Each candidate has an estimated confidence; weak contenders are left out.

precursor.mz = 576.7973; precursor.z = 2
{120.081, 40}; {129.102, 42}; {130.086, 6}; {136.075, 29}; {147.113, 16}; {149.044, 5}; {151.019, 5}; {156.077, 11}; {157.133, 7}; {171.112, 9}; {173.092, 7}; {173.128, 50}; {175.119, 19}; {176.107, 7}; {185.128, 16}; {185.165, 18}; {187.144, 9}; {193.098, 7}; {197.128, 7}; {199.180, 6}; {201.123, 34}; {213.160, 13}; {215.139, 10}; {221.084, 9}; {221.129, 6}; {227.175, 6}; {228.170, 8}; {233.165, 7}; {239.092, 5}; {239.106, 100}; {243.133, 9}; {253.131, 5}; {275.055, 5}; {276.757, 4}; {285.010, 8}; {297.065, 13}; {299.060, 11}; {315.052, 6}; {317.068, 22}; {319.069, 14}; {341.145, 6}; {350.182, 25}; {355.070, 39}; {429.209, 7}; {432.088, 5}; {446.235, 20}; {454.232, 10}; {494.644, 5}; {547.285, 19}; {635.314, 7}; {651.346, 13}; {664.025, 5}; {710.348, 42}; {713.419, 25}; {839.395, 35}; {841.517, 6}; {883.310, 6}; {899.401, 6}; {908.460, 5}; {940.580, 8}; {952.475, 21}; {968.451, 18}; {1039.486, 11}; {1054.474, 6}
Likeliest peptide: SLLEYTPSSR, 99%
Formula: C50H81N13O18
Error: -1.9 ppm
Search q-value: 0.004
Protein match: Glycogen synthase kinase-3 alpha (GSK3A, P49840)
Protein positions: 382-391
Termini: one end was not made by the enzyme
Annotation:
{120.081, 40} [?]; {129.102, 42} [?]; {130.086, 6} [?]; {136.075, 29} [Y immonium]; {147.113, 16} [?]; {149.044, 5} [?]; {151.019, 5} [?]; {156.077, 11} [?]; {157.133, 7} [?]; {171.112, 9} [?]; {173.092, 7} [?]; {173.128, 50} [a2]; {175.119, 19} [y1]; {176.107, 7} [?]; {185.128, 16} [?]; {185.165, 18} [?]; {187.144, 9} [?]; {193.098, 7} [?]; {197.128, 7} [?]; {199.180, 6} [?]; {201.123, 34} [b2]; {213.160, 13} [?]; {215.139, 10} [?]; {221.084, 9} [?]; {221.129, 6} [?]; {227.175, 6} [?]; {228.170, 8} [?]; {233.165, 7} [?]; {239.092, 5} [?]; {239.106, 100} [?]; {243.133, 9} [?]; {253.131, 5} [?]; {275.055, 5} [?]; {276.757, 4} [?]; {285.010, 8} [?]; {297.065, 13} [?]; {299.060, 11} [?]; {315.052, 6} [?]; {317.068, 22} [?]; {319.069, 14} [?]; {341.145, 6} [?]; {350.182, 25} [?]; {355.070, 39} [?]; {429.209, 7} [y4-NH3]; {432.088, 5} [?]; {446.235, 20} [y4]; {454.232, 10} [?]; {494.644, 5} [?]; {547.285, 19} [y5]; {635.314, 7} [?]; {651.346, 13} [?]; {664.025, 5} [?]; {710.348, 42} [y6]; {713.419, 25} [?]; {839.395, 35} [y7]; {841.517, 6} [?]; {883.310, 6} [?]; {899.401, 6} [?]; {908.460, 5} [?]; {940.580, 8} [?]; {952.475, 21} [y8]; {968.451, 18} [?]; {1039.486, 11} [?]; {1054.474, 6} [?]

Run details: organism=Homo sapiens. The sample: strain: SMS-CTR; material: rhabdomyosarcoma cell line; genotype: HRAS Q61K mutant; extract: multiplexed kinase inhibitor bead enrichment. The digesting enzyme was trypsin. Spectra were acquired by HCD fragmentation; the instrument was Q Exactive HF.